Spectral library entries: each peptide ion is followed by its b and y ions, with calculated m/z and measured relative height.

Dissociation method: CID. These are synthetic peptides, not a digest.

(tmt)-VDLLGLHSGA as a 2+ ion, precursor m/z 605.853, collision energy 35
-----
mz 234.108 intens 3 "y(3)"
mz 329.239 intens 3 "b(1)"
mz 371.167 intens 16 "y(4)"
mz 444.266 intens 19 "b(2)"
mz 484.251 intens 4 "y(5)"
mz 489.303 intens 94 "b(7)++"
mz 532.819 intens 100 "b(8)++"
mz 541.273 intens 9 "y(6)"
mz 557.350 intens 9 "b(3)"
mz 561.329 intens 33 "b(9)++"
mz 654.357 intens 3 "y(7)"
mz 670.434 intens 11 "b(4)"
mz 727.455 intens 26 "b(5)"
mz 767.441 intens 8 "y(8)"
mz 840.539 intens 89 "b(6)"
mz 882.468 intens 2 "y(9)"
mz 977.598 intens 5 "b(7)"
-----

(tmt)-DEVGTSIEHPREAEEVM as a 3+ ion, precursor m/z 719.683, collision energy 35
-----
mz 249.127 intens 1 "y(2)"
mz 345.197 intens 5 "b(1)"
mz 474.240 intens 3 "b(2)"
mz 480.726 intens 2 "y(8)++"
mz 549.256 intens 4 "y(9)++"
mz 573.308 intens 3 "b(3)"
mz 578.249 intens 1 "y(5)"
mz 599.301 intens 16 "b(9)++"
mz 613.777 intens 1 "y(10)++"
mz 630.330 intens 1 "b(4)"
mz 647.827 intens 3 "b(10)++"
mz 670.319 intens 100 "y(11)++"
mz 707.292 intens 4 "y(6)"
mz 725.878 intens 1 "b(11)++"
mz 731.377 intens 2 "b(5)"
mz 790.399 intens 4 "b(12)++"
mz 818.409 intens 4 "b(6)"
mz 825.918 intens 6 "b(13)++"
mz 842.404 intens 1 "y(15)++"
mz 863.393 intens 1 "y(7)"
mz 890.439 intens 12 "b(14)++"
mz 906.925 intens 6 "y(16)++"
mz 931.493 intens 4 "b(7)"
mz 954.960 intens 82 "b(15)++"
mz 960.445 intens 17 "y(8)"
mz 1004.495 intens 31 "b(16)++"
mz 1060.536 intens 12 "b(8)"
mz 1097.504 intens 4 "y(9)"
mz 1197.595 intens 1 "b(9)"
mz 1226.547 intens 2 "y(10)"
-----

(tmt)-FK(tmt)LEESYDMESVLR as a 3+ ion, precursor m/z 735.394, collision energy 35
-----
mz 288.203 intens 5 "y(2)"
mz 367.697 intens 19 "y(6)++"
mz 377.239 intens 12 "b(1)"
mz 387.271 intens 3 "y(3)"
mz 424.294 intens 17 "b(3)++"
mz 425.210 intens 10 "y(7)++"
mz 474.303 intens 93 "y(4)"
mz 488.815 intens 93 "b(4)++"
mz 506.742 intens 2 "y(8)++"
mz 550.258 intens 3 "y(9)++"
mz 553.337 intens 73 "b(5)++"
mz 596.853 intens 59 "b(6)++"
mz 603.346 intens 12 "y(5)"
mz 678.384 intens 36 "b(7)++"
mz 679.301 intens 8 "y(11)++"
mz 801.418 intens 37 "b(9)++"
mz 847.581 intens 3 "b(3)"
mz 849.413 intens 27 "y(7)"
mz 865.939 intens 100 "b(10)++"
mz 909.455 intens 59 "b(11)++"
mz 914.472 intens 42 "y(13)++"
mz 958.989 intens 24 "b(12)++"
mz 976.623 intens 7 "b(4)"
mz 1012.477 intens 17 "y(8)"
mz 1015.531 intens 34 "b(13)++"
mz 1099.509 intens 41 "y(9)"
mz 1105.666 intens 5 "b(5)"
mz 1192.698 intens 2 "b(6)"
mz 1228.551 intens 24 "y(10)"
mz 1357.594 intens 7 "y(11)"
mz 1470.678 intens 10 "y(12)"
mz 1817.903 intens 2 "b(11)"
-----

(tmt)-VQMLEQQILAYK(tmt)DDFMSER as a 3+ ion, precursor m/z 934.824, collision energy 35
-----
mz 329.239 intens 8 "b(1)"
mz 391.194 intens 1 "y(3)"
mz 457.297 intens 8 "b(2)"
mz 522.234 intens 3 "y(4)"
mz 588.338 intens 21 "b(3)"
mz 628.811 intens 4 "y(8)++"
mz 669.302 intens 58 "y(5)"
mz 701.422 intens 22 "b(4)"
mz 710.342 intens 11 "y(9)++"
mz 745.861 intens 14 "y(10)++"
mz 784.329 intens 37 "y(6)"
mz 802.403 intens 19 "y(11)++"
mz 830.464 intens 28 "b(5)"
mz 858.945 intens 10 "y(12)++"
mz 899.356 intens 15 "y(7)"
mz 922.974 intens 4 "y(13)++"
mz 952.558 intens 9 "b(12)++"
mz 958.523 intens 10 "b(6)"
mz 987.004 intens 9 "y(14)++"
mz 1010.071 intens 33 "b(13)++"
mz 1051.525 intens 10 "y(15)++"
mz 1067.585 intens 100 "b(14)++"
mz 1086.582 intens 21 "b(7)"
mz 1108.067 intens 8 "y(16)++"
mz 1141.119 intens 12 "b(15)++"
mz 1173.587 intens 12 "y(17)++"
mz 1199.666 intens 14 "b(8)"
mz 1206.639 intens 11 "b(16)++"
mz 1237.616 intens 24 "y(18)++"
mz 1250.155 intens 4 "b(17)++"
mz 1256.614 intens 7 "y(8)"
mz 1312.750 intens 10 "b(9)"
mz 1314.676 intens 36 "b(18)++"
mz 1383.787 intens 7 "b(10)"
mz 1419.678 intens 11 "y(9)"
mz 1490.715 intens 12 "y(10)"
mz 1546.850 intens 5 "b(11)"
mz 1603.799 intens 5 "y(11)"
-----

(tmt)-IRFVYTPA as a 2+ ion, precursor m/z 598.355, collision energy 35
-----
mz 187.108 intens 36 "y(2)"
mz 288.155 intens 9 "y(3)"
mz 343.254 intens 4 "b(1)"
mz 373.250 intens 3 "b(4)++"
mz 427.232 intens 1 "y(7)++"
mz 451.219 intens 4 "y(4)"
mz 454.781 intens 22 "b(5)++"
mz 499.355 intens 11 "b(2)"
mz 505.305 intens 100 "b(6)++"
mz 550.287 intens 2 "y(5)"
mz 553.832 intens 24 "b(7)++"
mz 646.424 intens 2 "b(3)"
mz 745.492 intens 8 "b(4)"
mz 853.457 intens 6 "y(7)"
mz 908.556 intens 27 "b(5)"
mz 1009.603 intens 81 "b(6)"
-----

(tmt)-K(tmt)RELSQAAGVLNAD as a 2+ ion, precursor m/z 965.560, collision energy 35
-----
mz 587.428 intens 7 "b(1)"
mz 636.395 intens 18 "b(7)++"
mz 671.914 intens 20 "b(8)++"
mz 672.349 intens 11 "y(13)++"
mz 700.425 intens 100 "b(9)++"
mz 743.529 intens 7 "b(2)"
mz 749.959 intens 98 "b(10)++"
mz 806.501 intens 78 "b(11)++"
mz 863.522 intens 96 "b(12)++"
mz 872.572 intens 13 "b(3)"
mz 899.041 intens 98 "b(13)++"
mz 985.656 intens 4 "b(4)"
mz 1072.688 intens 2 "b(5)"
mz 1200.746 intens 7 "b(6)"
mz 1271.784 intens 11 "b(7)"
mz 1342.821 intens 11 "b(8)"
mz 1343.691 intens 11 "y(13)"
mz 1399.842 intens 4 "b(9)"
mz 1498.911 intens 7 "b(10)"
mz 1611.995 intens 2 "b(11)"
-----

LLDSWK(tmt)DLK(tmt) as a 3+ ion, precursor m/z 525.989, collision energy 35
-----
mz 227.175 intens 8 "b(2)"
mz 342.202 intens 8 "b(3)"
mz 376.276 intens 52 "y(1)"
mz 429.234 intens 5 "b(4)"
mz 481.326 intens 44 "y(4)++"
mz 486.789 intens 21 "b(6)++"
mz 489.360 intens 17 "y(2)"
mz 544.303 intens 16 "b(7)++"
mz 574.366 intens 21 "y(5)++"
mz 600.845 intens 31 "b(8)++"
mz 604.387 intens 28 "y(3)"
mz 615.314 intens 4 "b(5)"
mz 617.882 intens 33 "y(6)++"
mz 675.395 intens 100 "y(7)++"
mz 731.937 intens 4 "y(8)++"
-----